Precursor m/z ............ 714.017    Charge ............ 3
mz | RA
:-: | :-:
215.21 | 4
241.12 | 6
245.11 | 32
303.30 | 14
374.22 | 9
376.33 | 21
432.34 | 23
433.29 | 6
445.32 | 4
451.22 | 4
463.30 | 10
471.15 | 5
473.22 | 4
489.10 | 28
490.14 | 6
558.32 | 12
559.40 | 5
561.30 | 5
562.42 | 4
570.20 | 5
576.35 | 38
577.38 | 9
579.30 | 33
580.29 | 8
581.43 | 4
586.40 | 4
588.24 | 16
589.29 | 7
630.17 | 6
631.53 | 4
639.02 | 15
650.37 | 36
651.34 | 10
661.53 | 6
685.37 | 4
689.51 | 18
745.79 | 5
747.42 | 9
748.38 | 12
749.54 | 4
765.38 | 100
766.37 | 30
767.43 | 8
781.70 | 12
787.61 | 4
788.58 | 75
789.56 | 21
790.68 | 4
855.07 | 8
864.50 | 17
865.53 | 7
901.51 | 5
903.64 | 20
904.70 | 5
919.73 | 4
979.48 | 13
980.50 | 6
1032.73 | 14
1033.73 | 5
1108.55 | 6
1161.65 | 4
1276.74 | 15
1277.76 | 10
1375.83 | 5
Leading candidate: [iTRAQ8plex]-ASLLVDEEDVDAM[Oxidation]EQR, almost certain
Matched intensity: 77%
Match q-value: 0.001
Observed mass: 2139.029 Da
Stretches of unproven order: Q15-R16
Ion assignments:
mz,ion
765.38,y6+
788.58,b5+
576.35,b3+
650.37,y5+
579.30,y4+
766.37,y6+ 13C
432.34,y3+
789.56,b5+ 13C
376.33,b1+
903.64,b6+
689.51,b4+
864.50,y7+
1276.74,b9+
639.02,b9++
303.30,y2+
1032.73,b7+
979.48,y8+
781.70,b12++
748.38,y6-NH3+
1277.76,b9+ 13C
651.34,y5+ 13C
463.30,b2+
577.38,b3+ 13C
747.42,y6-H2O+
580.29,y4+ 13C
855.07,b13++
865.53,y7+ 13C
980.50,y8+ 13C
433.29,y3+ 13C
661.53,a4+
1108.55,y9+
1033.73,b7+ 13C
904.70,b6+ 13C
561.30,y4-H2O+
1375.83,b10+
1161.65,b8+
749.54,y6-NH3+ 13C
445.32,b2-H2O+
919.73,b14++

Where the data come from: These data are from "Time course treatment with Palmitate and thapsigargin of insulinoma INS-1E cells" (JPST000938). Organism(s): Rattus rattus. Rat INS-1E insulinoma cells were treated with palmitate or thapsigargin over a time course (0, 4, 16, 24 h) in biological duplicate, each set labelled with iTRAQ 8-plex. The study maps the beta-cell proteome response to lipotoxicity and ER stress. Proteins digested, iTRAQ 8-plex labelled, pooled, fractionated by liquid chromatography (fractions each run separately), analysed by LC-MS/MS on LTQ Orbitrap Velos. Recorded for this sample: material: INS-1E insulinoma cells; strain: INS-1E. Cleaved with trypsin. Tandem mass spectra were obtained on LTQ Orbitrap Velos by means of CID fragmentation. MS2 resolution: low (0.5 m/z tolerance).